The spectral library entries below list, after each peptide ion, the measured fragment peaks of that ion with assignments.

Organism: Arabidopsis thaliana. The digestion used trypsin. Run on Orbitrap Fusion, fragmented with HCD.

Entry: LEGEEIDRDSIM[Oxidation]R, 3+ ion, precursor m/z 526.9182
96.311 2
102.055 8 (imm(E))
110.403 2
120.081 3
123.703 2
136.945 2
175.118 6 (y1)
181.049 16
181.635 8
187.071 4
197.128 3
204.133 3
215.138 44 (a2)
226.989 3
231.112 12
243.134 13 (b2)
249.122 10
259.107 6
313.296 3
316.114 4 (int. EGE)
365.204 13 (y6-CH4SO^2)
388.150 6
397.200 7 (y6^2)
404.248 4
505.297 7
522.264 4 (y4)
543.775 7 (y9-CH4SO^2)
575.778 10 (y9^2)
576.333 12
608.311 4
608.779 4
636.812 100 (y11-CH4SO^2)
636.924 2
640.299 5 (y10^2)
647.370 14
659.801 5 (y11-H2O^2)
668.811 74 (y11^2)
692.331 17
692.822 6
701.333 55 (y12-CH4SO^2)
724.326 9 (y12-H2O^2)
733.332 40 (y12^2)
744.240 5
776.411 15
797.433 5
815.359 6
891.402 4 (y7-NH3)
1084.202 4
1098.545 4
1098.841 4
1100.602 3
1116.508 5
Confidence: high

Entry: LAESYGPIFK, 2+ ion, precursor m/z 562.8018
84.045 7 (imm(E-H2O))
84.082 8 (imm(K-NH3))
84.893 6
86.097 100 (imm(L/I))
102.056 9 (imm(E))
116.323 5
120.082 16 (imm(F))
129.104 17 (y1-H2O)
130.087 6 (y1-NH3)
136.067 7
136.077 28 (imm(Y))
147.114 10 (y1)
150.060 12
157.136 73 (a2)
169.138 5
173.129 6
181.621 17
181.639 12
183.152 8
185.131 51 (b2)
197.131 9
257.608 5
294.185 22 (y2)
342.695 6
407.267 6 (y3)
442.191 7
504.324 14 (y4)
587.323 7
684.389 19
724.411 13 (y6)
725.417 21
736.539 6
811.440 11 (y7)
812.454 39
923.479 10 (y8-NH3)
940.489 12 (y8)
941.495 53
1012.538 40
Confidence: high

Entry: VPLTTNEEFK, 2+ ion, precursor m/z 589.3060
84.081 2 (imm(K-NH3))
86.096 9 (imm(L/I))
96.487 2
120.080 6 (imm(F))
129.102 7 (y1-H2O)
130.086 3 (y1-NH3)
136.075 3
147.112 8 (y1)
169.133 18 (a2)
171.112 2
175.119 2
181.633 5
183.149 46 (int. PL-CO)
197.128 23 (b2)
201.124 2
203.066 2
211.144 23 (int. PL)
215.139 3 (int. LT)
216.098 2 (int. TN)
217.082 8
244.093 3 (int. NE)
244.127 2
256.092 2
274.101 2
294.181 23 (y2)
310.210 4 (b3)
312.191 8 (int. PLT)
314.098 4
316.148 5
332.110 2
343.126 2
345.139 2 (int. TNE)
361.135 3
373.132 2 (int. NEE)
401.131 3
405.213 5 (y3-H2O)
411.259 2 (b4)
423.222 6 (y3)
472.165 4
474.179 2 (int. TNEE)
482.243 2 (y8-H2O^2)
521.761 4
530.768 34 (y9-H2O^2)
539.773 89 (y9^2)
552.263 3 (y4)
571.234 2
575.230 3
656.328 3
666.309 8 (y5)
688.316 2
749.334 2 (y6-H2O)
767.354 30 (y6)
768.346 2
785.364 6
817.370 2
850.391 5 (y7-H2O)
868.401 100 (y7)
876.388 2
884.430 2 (b8)
959.429 2
963.472 5 (y8-H2O)
981.484 57 (y8)
981.716 3
1078.535 16 (y9)
Confidence: high